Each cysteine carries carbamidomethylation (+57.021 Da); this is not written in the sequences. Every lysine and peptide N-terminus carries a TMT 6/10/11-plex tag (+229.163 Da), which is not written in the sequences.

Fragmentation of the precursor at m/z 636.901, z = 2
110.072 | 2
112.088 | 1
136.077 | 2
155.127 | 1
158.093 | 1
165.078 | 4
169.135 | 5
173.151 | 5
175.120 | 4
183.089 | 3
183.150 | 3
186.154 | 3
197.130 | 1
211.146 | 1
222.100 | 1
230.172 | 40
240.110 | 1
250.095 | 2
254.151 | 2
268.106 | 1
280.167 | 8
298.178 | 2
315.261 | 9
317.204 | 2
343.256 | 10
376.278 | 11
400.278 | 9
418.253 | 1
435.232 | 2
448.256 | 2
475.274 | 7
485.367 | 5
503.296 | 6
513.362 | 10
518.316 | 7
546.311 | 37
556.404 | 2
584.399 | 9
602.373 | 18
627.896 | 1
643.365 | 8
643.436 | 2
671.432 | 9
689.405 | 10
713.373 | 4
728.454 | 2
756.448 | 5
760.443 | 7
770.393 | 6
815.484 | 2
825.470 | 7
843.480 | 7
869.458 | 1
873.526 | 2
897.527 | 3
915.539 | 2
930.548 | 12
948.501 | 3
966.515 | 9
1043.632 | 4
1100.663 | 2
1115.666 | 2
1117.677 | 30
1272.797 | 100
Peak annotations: tag ion = 230.17 | a1 = 315.26 | b1 = 343.26 | y1 = 376.28 | b2 = 400.28 | a3 = 485.37 | b3 = 513.36 | a4 = 556.40 | b4 = 584.40 | y3 = 602.37 | prec-H2O^2 = 627.90 | a5 = 643.44 | b5 = 671.43 | y4 = 689.41 | y5 = 760.44 | y6 = 873.53 | b7 = 897.53 | y7 = 930.55 | prec = 1272.80
Match: IGLASPEK - firm
Mods: only the fixed ones
Chemical formula: C52[13C]8H103N11[15N]2O16
Theoretical neutral mass: 1271.7855 Da
Share of listed intensity explained: 56%
Backbone bonds with an ion: 6 of 7
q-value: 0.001
Organism: Cupriavidus necator
Measured neutral mass: 1271.787 Da
Residues whose order the peaks leave open: P6-E7

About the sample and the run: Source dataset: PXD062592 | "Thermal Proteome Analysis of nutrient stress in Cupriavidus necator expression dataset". Sample source (organism): Cupriavidus necator H16. Sample conditions: strain: H16; material: cells. The proteins were cleaved with trypsin. Measurements were performed with Q Exactive as the instrument. Fragment m/z values are singly charged equivalents where a charge could be assigned, and as recorded otherwise.